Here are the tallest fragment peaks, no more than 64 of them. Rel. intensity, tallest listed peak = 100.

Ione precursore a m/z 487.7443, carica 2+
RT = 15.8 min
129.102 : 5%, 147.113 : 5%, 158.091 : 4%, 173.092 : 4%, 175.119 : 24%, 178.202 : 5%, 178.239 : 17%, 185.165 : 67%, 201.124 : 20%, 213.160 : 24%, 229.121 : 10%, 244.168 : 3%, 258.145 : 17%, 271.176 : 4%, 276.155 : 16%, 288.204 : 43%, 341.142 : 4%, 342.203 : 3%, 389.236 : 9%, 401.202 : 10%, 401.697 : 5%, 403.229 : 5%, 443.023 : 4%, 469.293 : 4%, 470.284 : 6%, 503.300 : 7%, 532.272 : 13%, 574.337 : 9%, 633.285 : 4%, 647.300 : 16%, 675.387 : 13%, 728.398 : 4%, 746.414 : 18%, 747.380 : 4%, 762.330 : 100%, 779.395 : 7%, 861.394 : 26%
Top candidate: LVDDEDLR
Assignment confidence: firm, 99%
Modifications: none; Monoisotopic mass: 973.4716 Da; Precursor mass error: +2.5 ppm; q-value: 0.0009; From protein: Uncharacterized protein (I4F81_009634, A0ACC3CBH3); Precursor neutral mass: 973.474 Da
Identified fragments:
129.102 : 5% ?, 147.113 : 5% ?, 158.091 : 4% y1-NH3, 173.092 : 4% ?, 175.119 : 24% y1, 178.202 : 5% ?, 178.239 : 17% ?, 185.165 : 67% a2, 201.124 : 20% ?, 213.160 : 24% b2, 229.121 : 10% ?, 244.168 : 3% ?, 258.145 : 17% ?, 271.176 : 4% y2-NH3, 276.155 : 16% ?, 288.204 : 43% y2, 341.142 : 4% ?, 342.203 : 3% ?, 389.236 : 9% ?, 401.202 : 10% ?, 401.697 : 5% ?, 403.229 : 5% y3, 443.023 : 4% ?, 469.293 : 4% ?, 470.284 : 6% ?, 503.300 : 7% ?, 532.272 : 13% y4, 574.337 : 9% ?, 633.285 : 4% ?, 647.300 : 16% y5, 675.387 : 13% ?, 728.398 : 4% ?, 746.414 : 18% ?, 747.380 : 4% ?, 762.330 : 100% y6, 779.395 : 7% ?, 861.394 : 26% y7

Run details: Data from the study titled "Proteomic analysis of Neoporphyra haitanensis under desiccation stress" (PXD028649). Derived from Pyropia haitanensis. Sample conditions: material: thalli; treatment: hydrated (control). Protease for the digest: trypsin. Spectra were acquired by HCD fragmentation; the instrument was Orbitrap Fusion Lumos.